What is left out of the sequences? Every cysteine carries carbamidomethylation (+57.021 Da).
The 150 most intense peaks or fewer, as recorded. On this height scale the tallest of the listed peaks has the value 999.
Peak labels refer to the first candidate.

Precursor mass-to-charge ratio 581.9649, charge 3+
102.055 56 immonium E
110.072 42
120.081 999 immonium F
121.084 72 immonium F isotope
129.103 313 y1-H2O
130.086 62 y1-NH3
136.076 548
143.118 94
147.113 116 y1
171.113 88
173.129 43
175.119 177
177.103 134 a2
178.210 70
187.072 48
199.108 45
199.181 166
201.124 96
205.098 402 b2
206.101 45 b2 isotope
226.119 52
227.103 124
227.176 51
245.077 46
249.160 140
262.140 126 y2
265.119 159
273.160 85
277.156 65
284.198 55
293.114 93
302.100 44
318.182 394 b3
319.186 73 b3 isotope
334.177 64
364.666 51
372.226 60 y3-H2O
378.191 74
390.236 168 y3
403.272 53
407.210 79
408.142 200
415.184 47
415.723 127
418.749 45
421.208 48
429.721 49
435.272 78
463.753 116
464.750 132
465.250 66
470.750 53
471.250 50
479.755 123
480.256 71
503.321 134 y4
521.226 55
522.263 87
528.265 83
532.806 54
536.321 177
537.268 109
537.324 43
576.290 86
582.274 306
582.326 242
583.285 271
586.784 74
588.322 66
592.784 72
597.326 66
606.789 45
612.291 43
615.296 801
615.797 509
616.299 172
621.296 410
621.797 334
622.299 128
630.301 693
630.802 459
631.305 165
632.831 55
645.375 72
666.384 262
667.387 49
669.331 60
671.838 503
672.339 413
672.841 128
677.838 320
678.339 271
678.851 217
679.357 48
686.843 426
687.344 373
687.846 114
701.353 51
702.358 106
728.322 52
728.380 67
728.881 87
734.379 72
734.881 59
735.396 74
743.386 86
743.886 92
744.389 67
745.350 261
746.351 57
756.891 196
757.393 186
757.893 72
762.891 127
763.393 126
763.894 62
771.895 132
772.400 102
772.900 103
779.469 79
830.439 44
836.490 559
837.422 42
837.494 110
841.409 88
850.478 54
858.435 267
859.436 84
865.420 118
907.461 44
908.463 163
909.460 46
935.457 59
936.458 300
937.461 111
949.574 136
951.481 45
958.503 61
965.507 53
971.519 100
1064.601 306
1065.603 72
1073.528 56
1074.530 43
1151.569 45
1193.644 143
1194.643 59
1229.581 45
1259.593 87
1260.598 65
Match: GFIDFNLSAFEIKN[Deamidated]K [fairly high, 90%]
PTMs: deamidation on N14; Molecular formula: C82H122N18O24; Error: -8.6 ppm; Explained intensity: 15%; Measured neutral mass: 1742.873 Da

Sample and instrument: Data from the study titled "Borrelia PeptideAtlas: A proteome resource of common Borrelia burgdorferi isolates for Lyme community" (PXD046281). The analysed material came from Borreliella burgdorferi. Recorded for this sample: run type: fraction series; strain: B31-5A4; extract: total proteome, high pH reversed-phase fractionation; fraction: fraction 4.